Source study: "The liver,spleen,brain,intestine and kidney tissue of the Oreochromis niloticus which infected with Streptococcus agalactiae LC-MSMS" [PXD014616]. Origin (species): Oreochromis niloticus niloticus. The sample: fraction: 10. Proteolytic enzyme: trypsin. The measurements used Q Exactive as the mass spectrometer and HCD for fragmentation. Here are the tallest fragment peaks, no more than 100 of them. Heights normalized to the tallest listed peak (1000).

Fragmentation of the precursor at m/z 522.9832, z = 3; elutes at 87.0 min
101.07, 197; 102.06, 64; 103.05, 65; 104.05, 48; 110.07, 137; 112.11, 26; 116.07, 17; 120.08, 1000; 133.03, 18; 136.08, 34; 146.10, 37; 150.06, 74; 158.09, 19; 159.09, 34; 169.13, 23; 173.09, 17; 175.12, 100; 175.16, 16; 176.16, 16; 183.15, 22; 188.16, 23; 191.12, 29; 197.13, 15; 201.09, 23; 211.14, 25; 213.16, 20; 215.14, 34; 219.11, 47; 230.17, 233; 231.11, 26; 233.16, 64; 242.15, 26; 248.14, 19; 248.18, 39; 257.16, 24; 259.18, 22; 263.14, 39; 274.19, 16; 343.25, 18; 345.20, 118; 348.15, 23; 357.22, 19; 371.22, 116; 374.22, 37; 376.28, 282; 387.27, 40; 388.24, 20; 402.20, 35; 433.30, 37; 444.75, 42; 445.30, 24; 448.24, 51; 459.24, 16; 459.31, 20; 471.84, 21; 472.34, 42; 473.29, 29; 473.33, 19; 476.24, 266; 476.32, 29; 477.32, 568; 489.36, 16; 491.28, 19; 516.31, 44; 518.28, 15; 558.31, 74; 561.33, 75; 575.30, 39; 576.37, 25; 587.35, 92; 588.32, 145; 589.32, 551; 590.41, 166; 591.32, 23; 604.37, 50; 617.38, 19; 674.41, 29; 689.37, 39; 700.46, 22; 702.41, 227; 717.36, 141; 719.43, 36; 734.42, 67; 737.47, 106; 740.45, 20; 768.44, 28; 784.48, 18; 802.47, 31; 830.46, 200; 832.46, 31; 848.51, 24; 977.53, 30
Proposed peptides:
#1 [TMT6plex]-DMLLQFITK[TMT6plex] - 99%
Error: +1.3 ppm; Intensity explained: 62%
Matched peaks: 101.07: immonium Q; 104.05: immonium M; 120.08: immonium F; 197.13: int. IT-18; 215.14: int. IT; 230.17: whole tag; 242.15: int. LQ; 345.20: b1; 376.28: y1; 448.24: a2; 459.31: y2-18; 476.24: b2; 477.32: y2; 561.33: a3; 589.32: b3; 590.41: y3; 674.41: a4; 702.41: b4; 737.47: y4; 802.47: a5; 830.46: b5; 848.51: y5-17; 977.53: b6